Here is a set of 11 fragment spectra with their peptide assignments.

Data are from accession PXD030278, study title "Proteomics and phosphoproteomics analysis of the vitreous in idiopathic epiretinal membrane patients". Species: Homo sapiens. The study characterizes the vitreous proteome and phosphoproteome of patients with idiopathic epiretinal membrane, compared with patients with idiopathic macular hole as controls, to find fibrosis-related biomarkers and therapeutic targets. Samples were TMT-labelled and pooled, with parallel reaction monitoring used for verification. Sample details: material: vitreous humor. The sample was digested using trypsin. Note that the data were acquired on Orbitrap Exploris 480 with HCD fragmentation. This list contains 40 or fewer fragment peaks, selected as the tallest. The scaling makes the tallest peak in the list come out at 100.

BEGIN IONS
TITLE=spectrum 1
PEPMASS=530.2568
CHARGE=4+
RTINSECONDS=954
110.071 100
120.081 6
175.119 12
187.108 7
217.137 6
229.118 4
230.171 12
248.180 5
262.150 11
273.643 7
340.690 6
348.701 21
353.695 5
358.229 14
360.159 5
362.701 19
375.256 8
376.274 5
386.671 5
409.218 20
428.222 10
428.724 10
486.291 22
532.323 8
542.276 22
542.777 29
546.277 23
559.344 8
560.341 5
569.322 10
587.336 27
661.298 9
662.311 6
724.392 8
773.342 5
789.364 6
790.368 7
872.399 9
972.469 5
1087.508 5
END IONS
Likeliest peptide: (tmt)-QQTHMLDVM(ox)QDHFSR
P(correct): 98%
Elemental formula: C86[13C]4H141N26[15N]O28S2 | Order not fixed by the main ion series: L6-D7, V8-M9
Peaks accounted for:
Imm-H	110.071
b(7) 2+ M+1	542.777
b(3)	587.336
y(4)	546.277
b(7) 2+	542.276
b(2)	486.291
y(3)	409.218
b(4) 2+	362.701
b(1)	358.229
y(1)	175.119
whole tag	230.171
y(2)	262.150
b(5) 2+ M+1	428.724
b(5) 2+	428.222
b(3)-H2O	569.322
y(7)-CH4SO	872.399
y(5)	661.298
a(3)	559.344
b(4)	724.392
y(4) 2+	273.643
Imm-F	120.081
y(6)	789.364
internal MLD	360.159
y(6)-NH3 2+	386.671
b(4)-H2O 2+	353.695
internal LD	229.118

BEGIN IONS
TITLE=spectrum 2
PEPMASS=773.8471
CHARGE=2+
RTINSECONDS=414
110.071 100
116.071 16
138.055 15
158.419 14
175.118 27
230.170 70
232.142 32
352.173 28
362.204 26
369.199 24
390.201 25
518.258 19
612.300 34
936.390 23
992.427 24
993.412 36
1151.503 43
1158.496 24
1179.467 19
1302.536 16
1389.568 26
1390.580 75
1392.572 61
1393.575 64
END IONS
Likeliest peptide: (tmt)-C(cam)QC(cam)QEGWHGR
P(correct): 99%
Elemental formula: C60[13C]4H96N21[15N]O19S2 | Order not fixed by the main ion series: C3-E5
Peaks accounted for:
Imm-H	110.071
whole tag	230.170
y(5)	612.300
y(2)	232.142
y(3)-NH3	352.173
y(1)	175.118
a(1)	362.204
b(1)	390.201
b(6)	992.427
y(3)	369.199
b(2)	518.258

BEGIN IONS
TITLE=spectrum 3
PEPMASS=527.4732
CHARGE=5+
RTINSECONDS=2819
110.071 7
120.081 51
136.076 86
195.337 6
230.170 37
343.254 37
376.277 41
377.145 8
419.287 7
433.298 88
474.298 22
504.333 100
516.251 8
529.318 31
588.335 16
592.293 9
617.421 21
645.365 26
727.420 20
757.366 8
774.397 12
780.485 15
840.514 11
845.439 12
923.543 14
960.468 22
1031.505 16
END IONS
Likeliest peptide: (tmt)-IMNGEADAM(ox)SLDGGFVYIAGK(tmt)
P(correct): 99%
Elemental formula: C110[13C]8H187N25[15N]2O36S2 | Order not fixed by the main ion series: M9-V16
Peaks accounted for:
y(3)	504.333
y(2)	433.298
Imm-Y	136.076
Imm-F	120.081
y(1)	376.277
b(1)	343.254
whole tag	230.170
b(4)	645.365
b(7)	960.468
b(2)	474.298
y(4)	617.421
b(3)	588.335
b(8)	1031.505
y(5)	780.485
b(6)	845.439
b(5)	774.397
b(5)-NH3	757.366
internal DGGF	377.145

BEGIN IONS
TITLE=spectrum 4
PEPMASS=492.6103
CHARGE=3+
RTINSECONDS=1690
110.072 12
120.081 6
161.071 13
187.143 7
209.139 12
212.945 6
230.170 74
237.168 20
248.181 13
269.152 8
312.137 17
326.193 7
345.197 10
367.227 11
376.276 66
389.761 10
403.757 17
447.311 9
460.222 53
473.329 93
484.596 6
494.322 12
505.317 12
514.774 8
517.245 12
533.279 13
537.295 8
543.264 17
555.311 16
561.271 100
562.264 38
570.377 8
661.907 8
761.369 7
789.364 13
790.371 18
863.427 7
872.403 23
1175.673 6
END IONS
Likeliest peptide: (tmt)-DDTPMTLPK(tmt)
P(correct): 99%
Elemental formula: C59[13C]8H112N12[15N]2O20S | Order not fixed by the main ion series: P4-M5, T6-L7
Peaks accounted for:
b(3)	561.271
y(2)	473.329
whole tag	230.170
y(1)	376.276
b(2)	460.222
b(6)-H2O	872.403
y(2) 2+	237.168
b(3)-H2O	543.264
b(5)	789.364
a(3)	533.279
b(1)	345.197
a(5)	761.369

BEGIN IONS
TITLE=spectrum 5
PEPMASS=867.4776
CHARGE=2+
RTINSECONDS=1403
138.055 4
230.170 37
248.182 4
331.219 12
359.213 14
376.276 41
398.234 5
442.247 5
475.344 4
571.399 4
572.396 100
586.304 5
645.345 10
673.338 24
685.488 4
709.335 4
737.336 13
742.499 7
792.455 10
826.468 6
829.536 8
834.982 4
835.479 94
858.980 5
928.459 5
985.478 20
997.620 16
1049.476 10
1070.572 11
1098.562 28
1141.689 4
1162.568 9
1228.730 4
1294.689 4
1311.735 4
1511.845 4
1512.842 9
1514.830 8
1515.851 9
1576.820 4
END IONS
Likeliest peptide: (tmt)-EM(ox)SGSPASGIPVK(tmt)
P(correct): 99%
Elemental formula: C69[13C]8H130N16[15N]2O24S | Order not fixed by the main ion series: M2-S3, G4-S5, P6-A7
Peaks accounted for:
y(3)	572.396
precursor-CH4SO 2+	835.479
y(1)	376.276
whole tag	230.170
b(10)-CH4SO	1098.562
b(5)-CH4SO	673.338
b(9)-CH4SO	985.478
y(8)	997.620
b(1)	359.213
b(5)	737.336
a(1)	331.219
b(9)	1049.476
b(10)	1162.568
y(6)	829.536
y(5)	742.499
b(4)-CH4SO	586.304
b(8)-CH4SO	928.459
b(2)-CH4SO	442.247
y(10)	1141.689
b(12)-CH4SO	1294.689
y(4)	685.488
a(5)	709.335
y(2)	475.344

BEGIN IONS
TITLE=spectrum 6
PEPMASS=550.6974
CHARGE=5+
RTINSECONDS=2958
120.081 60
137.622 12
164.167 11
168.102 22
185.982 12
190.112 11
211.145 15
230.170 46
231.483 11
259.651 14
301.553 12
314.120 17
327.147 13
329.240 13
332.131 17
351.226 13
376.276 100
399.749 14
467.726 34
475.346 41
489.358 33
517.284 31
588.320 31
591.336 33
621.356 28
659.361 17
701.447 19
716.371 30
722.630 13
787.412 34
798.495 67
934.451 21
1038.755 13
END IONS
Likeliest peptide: (tmt)-GTEAAGAM(ox)FLEAIPM(ox)SIPPEVK(tmt)
P(correct): 90%
Elemental formula: C117[13C]8H203N25[15N]2O37S2 | Order not fixed by the main ion series: G1-E3, F9-I17, P19-E20
Peaks accounted for:
y(1)	376.276
y(5)	798.495
Imm-F	120.081
whole tag	230.170
y(2)	475.346
b(7)	787.412
b(3)	517.284
b(4)	588.320
b(6)	716.371
b(8)	934.451
y(4)	701.447
b(5)	659.361
internal PM(ox)S	332.131
internal PM(ox)S-H2O	314.120
internal IP	211.145
y(5) 2+	399.749
y(4) 2+	351.226

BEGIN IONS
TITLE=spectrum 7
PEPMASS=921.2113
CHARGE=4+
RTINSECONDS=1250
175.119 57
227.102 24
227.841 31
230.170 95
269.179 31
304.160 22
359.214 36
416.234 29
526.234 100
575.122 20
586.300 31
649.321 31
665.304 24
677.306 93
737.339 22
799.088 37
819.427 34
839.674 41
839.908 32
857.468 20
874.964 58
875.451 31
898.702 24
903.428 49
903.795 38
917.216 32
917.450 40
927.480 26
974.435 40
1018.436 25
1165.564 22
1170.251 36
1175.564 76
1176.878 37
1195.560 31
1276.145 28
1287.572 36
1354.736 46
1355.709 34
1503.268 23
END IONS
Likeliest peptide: (tmt)-EGTC(cam)PEAPTDEC(cam)K(tmt)PVK(tmt)WC(cam)ALSHHER
P(correct): 90%
Elemental formula: C149[13C]12H252N41[15N]3O48S3 | Order not fixed by the main ion series: T3-C4, P5-A7, P8-D10, E11-K13, P14-K16, W17-L20, S21-H23
Peaks accounted for:
whole tag	230.170
b(4)	677.306
y(12) 2+	874.964
y(1)	175.119
b(7)	974.435
y(15) 3+	799.088
b(10)	1287.572
b(1)	359.214
y(9)	1195.560
a(4)	649.321
b(2)	416.234
y(5)	665.304
y(21) 2+	1503.268
y(2)	304.160

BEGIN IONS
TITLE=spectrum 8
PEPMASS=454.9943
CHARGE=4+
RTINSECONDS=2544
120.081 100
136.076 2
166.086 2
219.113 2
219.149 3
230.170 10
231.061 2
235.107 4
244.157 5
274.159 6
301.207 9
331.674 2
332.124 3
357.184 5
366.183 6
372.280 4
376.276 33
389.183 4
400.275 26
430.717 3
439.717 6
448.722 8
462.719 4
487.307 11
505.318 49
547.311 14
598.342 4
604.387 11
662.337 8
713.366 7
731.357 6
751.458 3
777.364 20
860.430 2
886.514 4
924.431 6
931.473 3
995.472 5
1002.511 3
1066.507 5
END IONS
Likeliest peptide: (tmt)-AVM(ox)DDFAAFVEK(tmt)
P(correct): 99%
Elemental formula: C77[13C]8H131N15[15N]2O24S | Order not fixed by the main ion series: none
Peaks accounted for:
Imm-F	120.081
y(2)	505.318
y(1)	376.276
b(2)	400.275
b(5)	777.364
b(3)	547.311
y(2)-H2O	487.307
y(3)	604.387
whole tag	230.170
b(1)	301.207
b(4)	662.337
b(5)-CH4SO	713.366
b(6)	924.431
b(7)	995.472
y(2)-H2O 2+	244.157
b(8)	1066.507
a(2)	372.280
b(4)-CH4SO	598.342
b(7)-CH4SO	931.473
b(8)-CH4SO	1002.511
y(4)	751.458
internal FA	219.113
internal DD	231.061
b(6)-CH4SO	860.430

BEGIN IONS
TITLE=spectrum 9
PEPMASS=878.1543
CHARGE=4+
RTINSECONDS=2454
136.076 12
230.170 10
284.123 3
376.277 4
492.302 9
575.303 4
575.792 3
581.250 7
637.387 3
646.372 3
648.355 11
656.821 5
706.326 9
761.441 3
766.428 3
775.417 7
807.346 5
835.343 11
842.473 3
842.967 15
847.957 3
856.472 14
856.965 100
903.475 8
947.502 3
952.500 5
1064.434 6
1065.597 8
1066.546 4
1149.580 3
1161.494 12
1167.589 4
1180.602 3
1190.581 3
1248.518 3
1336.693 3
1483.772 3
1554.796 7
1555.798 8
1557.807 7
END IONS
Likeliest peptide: (tmt)-VYPGEQYTYM(ox)LLATEEQSPGEGDGNC(cam)VTR
P(correct): 90%
Elemental formula: C147[13C]4H230N37[15N]O54S2 | Order not fixed by the main ion series: V1-Y2, P3-G4, Y9-Q17, G20-D23, G24-R29
Peaks accounted for:
y(11)	1161.494
Imm-Y	136.076
whole tag	230.170
y(6)	706.326
b(2)	492.302
b(6)	903.475
b(5)	775.417
y(11) 2+	581.250
y(10)	1064.434
b(7)	1066.546
b(8)	1167.589
b(4)	646.372
y(12)	1248.518
internal PGE	284.123
b(8)-H2O	1149.580

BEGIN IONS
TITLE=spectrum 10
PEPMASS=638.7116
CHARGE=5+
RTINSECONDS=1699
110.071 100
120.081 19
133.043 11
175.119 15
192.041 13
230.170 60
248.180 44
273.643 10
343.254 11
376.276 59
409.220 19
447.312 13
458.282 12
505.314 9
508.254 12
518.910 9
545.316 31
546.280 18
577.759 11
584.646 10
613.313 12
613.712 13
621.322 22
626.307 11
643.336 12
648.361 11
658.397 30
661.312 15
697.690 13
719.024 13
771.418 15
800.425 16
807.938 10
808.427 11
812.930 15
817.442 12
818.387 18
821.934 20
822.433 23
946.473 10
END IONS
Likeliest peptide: (tmt)-IDSLLENDRQQTHM(ox)LDVM(ox)QDHFSR
P(correct): 90%
Elemental formula: C130[13C]4H214N39[15N]O46S2 | Order not fixed by the main ion series: L5-Q11, H13-D16, V17-Q19, F22-S23
Peaks accounted for:
Imm-H	110.071
whole tag	230.170
b(3)	545.316
b(4)	658.397
b(12) 2+ M+1	822.433
b(12) 2+	821.934
Imm-F	120.081
y(3)	409.220
y(4)	546.280
y(1)	175.119
b(12)-H2O 2+	812.930
b(11) 2+	771.418
y(5)	661.312
b(16) 3+	719.024
b(2)	458.282
b(1)	343.254
y(4) 2+	273.643

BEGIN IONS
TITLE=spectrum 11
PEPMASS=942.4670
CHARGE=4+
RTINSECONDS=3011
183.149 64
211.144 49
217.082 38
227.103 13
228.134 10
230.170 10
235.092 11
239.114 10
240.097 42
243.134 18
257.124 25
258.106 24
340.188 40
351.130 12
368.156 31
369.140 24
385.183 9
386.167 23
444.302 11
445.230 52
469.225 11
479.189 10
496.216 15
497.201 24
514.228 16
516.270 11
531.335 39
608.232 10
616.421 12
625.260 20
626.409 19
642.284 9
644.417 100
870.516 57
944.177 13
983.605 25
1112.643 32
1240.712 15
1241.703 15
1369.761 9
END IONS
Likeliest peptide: (tmt)-TLSLPELEQQQEQQQEQQQEQVQMLAPLES
P(correct): 90%
Elemental formula: C156[13C]4H261N42[15N]O59S | Order not fixed by the main ion series: T1-L2, P5-E6, Q10-L25, P27-L28, E29-S30
Peaks accounted for:
b(4)	644.417
internal LP-CO	183.149
b(6)	870.516
y(4)	445.230
internal LP	211.144
internal LPE	340.188
b(3)	531.335
y(2)-H2O	217.082
b(8)	1112.643
internal EQQ-H2O	368.156
internal QQ	257.124
b(7)	983.605
internal EQQ	386.167
b(4)-H2O	626.409
internal EL	243.134
internal EQQQ	514.228
b(9)	1240.712
internal PE	227.103
a(4)	616.421
b(2)	444.302
y(5)	516.270
y(2)	235.092
internal QV	228.134
whole tag	230.170
internal QQQ	385.183